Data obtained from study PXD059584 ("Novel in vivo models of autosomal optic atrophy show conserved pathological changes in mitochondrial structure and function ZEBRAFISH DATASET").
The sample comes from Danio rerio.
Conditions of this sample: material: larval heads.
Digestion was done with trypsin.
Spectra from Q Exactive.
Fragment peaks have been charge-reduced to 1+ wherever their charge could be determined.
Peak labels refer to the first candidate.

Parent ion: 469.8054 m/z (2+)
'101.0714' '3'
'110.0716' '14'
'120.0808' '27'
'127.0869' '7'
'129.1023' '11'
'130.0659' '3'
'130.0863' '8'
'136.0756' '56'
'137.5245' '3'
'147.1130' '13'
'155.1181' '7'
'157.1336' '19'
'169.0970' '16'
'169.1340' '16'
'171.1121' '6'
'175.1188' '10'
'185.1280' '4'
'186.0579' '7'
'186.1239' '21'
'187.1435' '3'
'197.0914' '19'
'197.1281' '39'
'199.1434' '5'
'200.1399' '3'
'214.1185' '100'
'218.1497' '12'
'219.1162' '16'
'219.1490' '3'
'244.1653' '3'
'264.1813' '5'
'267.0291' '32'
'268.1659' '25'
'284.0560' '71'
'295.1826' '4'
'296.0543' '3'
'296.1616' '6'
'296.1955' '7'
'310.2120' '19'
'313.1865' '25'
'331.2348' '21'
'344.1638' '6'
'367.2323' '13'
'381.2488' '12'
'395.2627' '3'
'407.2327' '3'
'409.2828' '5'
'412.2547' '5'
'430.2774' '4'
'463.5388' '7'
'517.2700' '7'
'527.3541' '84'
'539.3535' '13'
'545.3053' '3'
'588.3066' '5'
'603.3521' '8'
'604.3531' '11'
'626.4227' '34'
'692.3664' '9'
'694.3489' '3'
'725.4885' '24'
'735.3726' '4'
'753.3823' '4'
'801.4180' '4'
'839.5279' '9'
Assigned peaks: y1-H2O 129.10, y1-NH3 130.09, y1 147.11, internal-IA-CO 157.13, internal-VP-CO 169.13, internal-IA 185.13, a2 186.12, b2-NH3 197.09, internal-VP 197.13, internal-VV 199.14, y2-H2O 200.14, b2 214.12, y2 218.15, y5^2 264.18, b3-NH3 296.16, internal-VVP 296.20, internal-PVI 310.21, b3 313.19, y3 331.23, internal-PVIA 381.25, internal-VVPV 395.26, internal-VPVI 409.28, b4 412.25, y5 527.35, y6 626.42, y7 725.49, y8 839.53
Proposed sequence: VNVVPVIAK
Chance of being right: 99%
PTMs: none
Calculated monoisotopic mass: 937.5961 Da
Matched intensity: 56%
Backbone bonds with an ion: 7 of 8
Residues the ladder does not order: P5-V6